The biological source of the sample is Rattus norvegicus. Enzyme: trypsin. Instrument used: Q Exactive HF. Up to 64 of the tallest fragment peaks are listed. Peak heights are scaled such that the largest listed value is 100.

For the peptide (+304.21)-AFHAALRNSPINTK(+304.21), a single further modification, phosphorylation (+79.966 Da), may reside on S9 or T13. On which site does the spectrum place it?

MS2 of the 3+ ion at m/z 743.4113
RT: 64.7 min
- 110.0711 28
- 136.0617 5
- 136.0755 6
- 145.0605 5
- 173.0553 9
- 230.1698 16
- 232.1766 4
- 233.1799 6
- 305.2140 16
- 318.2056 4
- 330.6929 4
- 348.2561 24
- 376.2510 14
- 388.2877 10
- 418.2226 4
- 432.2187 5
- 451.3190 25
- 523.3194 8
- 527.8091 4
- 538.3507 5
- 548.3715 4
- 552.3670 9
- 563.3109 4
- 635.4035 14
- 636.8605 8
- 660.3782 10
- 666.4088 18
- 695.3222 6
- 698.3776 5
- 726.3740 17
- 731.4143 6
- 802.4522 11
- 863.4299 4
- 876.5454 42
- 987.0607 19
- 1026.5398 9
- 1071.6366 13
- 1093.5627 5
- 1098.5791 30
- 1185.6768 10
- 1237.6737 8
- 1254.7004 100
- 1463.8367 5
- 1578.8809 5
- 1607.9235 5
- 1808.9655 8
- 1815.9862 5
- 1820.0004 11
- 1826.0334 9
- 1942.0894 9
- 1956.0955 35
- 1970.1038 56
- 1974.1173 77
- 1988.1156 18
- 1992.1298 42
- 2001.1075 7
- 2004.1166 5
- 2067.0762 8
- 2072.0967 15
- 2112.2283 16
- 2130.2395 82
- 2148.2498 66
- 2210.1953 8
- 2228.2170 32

Site assignment: S9 ((+304.21)-AFHAALRNS(+79.97)PINTK(+304.21)). S9 accounts for y2 at 552.3670, y3 at 666.4088 and y5 at 876.5454, which T13 cannot do.

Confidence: 0.99
Explained peaks:
y1 +K(+304.21) 451.32
y2 +T 552.37
y3 +N 666.41
y5 +PI 876.55
b1 +(+304.21)-A 376.25
b2 +F 523.32
b3 +H 660.38
b3++ 330.69
b4 +A 731.41
b5 +A 802.45
b7 +LR 1071.64
b8 +N 1185.68
y12-H3PO4 1607.92
b7-NH3++ 527.81
b9-H3PO4 1254.70
b12-H3PO4 1578.88
a1 348.26
precursor 2228.22
immonium H 110.07
intact tag 305.21